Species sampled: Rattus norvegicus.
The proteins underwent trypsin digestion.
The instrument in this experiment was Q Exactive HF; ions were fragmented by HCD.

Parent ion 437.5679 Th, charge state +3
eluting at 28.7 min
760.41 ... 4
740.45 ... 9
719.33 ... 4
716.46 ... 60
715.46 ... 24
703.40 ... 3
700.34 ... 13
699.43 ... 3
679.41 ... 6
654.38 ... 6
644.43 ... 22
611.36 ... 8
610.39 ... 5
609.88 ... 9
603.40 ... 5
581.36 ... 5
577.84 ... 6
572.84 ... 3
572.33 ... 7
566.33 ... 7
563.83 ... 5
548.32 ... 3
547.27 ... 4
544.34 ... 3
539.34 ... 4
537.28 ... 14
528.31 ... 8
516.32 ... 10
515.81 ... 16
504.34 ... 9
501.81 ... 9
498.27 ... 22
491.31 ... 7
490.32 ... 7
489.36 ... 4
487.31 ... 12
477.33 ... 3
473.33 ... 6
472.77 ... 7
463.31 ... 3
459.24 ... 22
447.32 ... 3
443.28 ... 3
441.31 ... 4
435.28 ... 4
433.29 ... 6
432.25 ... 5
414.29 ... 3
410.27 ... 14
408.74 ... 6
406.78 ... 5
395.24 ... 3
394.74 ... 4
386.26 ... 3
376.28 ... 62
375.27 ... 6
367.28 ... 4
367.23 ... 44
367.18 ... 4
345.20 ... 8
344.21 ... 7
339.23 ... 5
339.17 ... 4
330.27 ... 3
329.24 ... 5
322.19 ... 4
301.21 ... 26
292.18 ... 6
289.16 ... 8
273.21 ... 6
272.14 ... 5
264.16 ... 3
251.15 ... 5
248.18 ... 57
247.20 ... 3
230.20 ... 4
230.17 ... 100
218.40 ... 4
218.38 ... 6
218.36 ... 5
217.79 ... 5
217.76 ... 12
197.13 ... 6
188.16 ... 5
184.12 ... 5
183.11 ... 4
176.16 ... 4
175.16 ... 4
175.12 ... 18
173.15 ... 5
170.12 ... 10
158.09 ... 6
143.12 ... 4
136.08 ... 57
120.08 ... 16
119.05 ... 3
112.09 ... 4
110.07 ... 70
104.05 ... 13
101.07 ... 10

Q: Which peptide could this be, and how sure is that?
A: [+229.1629]-HMIYTFGGR, 0.99

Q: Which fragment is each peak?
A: 104.05 [imm. M], 110.07 [imm. H], 112.09 [imm. R-NH3], 120.08 [imm. F], 136.08 [imm. Y], 158.09 [y(1)-NH3], 175.12 [y(1)], 184.12 [b(1)++], 230.17 [intact tag], 272.14 [y(3)-NH3], 289.16 [y(3)], 339.23 [a(1)], 367.23 [b(1)], 498.27 [b(2)], 537.28 [y(5)], 611.36 [b(3)], 700.34 [y(6)]

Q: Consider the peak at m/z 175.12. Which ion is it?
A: The peak at m/z 175.12 is assigned to y(1), which represents the last residue (R), charge 1+.

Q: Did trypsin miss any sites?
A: No missed sites.

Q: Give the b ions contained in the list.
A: b1, b2 and b3.

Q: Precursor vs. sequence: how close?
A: Calculation gives m/z 437.5674, hence an error of +1.1 ppm.